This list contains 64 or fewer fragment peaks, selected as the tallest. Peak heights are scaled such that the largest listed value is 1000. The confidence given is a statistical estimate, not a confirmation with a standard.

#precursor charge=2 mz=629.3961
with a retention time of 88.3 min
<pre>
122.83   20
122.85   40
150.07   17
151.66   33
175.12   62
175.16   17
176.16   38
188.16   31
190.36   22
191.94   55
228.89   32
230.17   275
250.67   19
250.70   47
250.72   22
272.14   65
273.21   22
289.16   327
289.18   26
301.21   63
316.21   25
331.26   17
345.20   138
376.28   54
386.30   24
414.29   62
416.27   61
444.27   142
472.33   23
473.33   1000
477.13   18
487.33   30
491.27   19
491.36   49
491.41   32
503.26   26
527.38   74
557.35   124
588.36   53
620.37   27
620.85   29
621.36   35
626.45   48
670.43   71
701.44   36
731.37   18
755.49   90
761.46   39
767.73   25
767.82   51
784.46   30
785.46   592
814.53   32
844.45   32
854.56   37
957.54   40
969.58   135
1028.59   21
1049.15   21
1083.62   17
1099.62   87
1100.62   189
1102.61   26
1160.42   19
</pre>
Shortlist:
  [+229.1629]-DVILDPK[+229.1629]	65%
  [+229.1629]-DVIIDPK[+229.1629]	35%
Neutral mass: 1256.778 Da
Assigned peaks for the first candidate:
tag ion 230.17
b1 345.20
y1 376.28
a2 416.27
b2 444.27
y2 473.33
b3 557.35
y3 588.36
b4 670.43
y4 701.44
b5 785.46
y5 814.53

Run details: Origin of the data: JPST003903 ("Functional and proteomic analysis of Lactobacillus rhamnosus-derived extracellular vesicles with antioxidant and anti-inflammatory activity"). Material from Lacticaseibacillus rhamnosus was analysed. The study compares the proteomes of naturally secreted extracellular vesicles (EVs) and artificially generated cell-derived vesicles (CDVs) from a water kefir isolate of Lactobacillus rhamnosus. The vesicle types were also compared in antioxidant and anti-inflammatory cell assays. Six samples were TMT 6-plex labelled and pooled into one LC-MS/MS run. Experimental condition: strain: BS-Pro-8 (KCTC 15876BP); material: bacterial vesicles (extracellular vesicles and cell-derived vesicles, pooled); method: TMT 6-plex, nano-LC C18, Orbitrap Exploris 480; tmt channels: extracellular vesicles and cell-derived vesicles. Digestion enzyme: trypsin. The peptide ions were fragmented by HCD.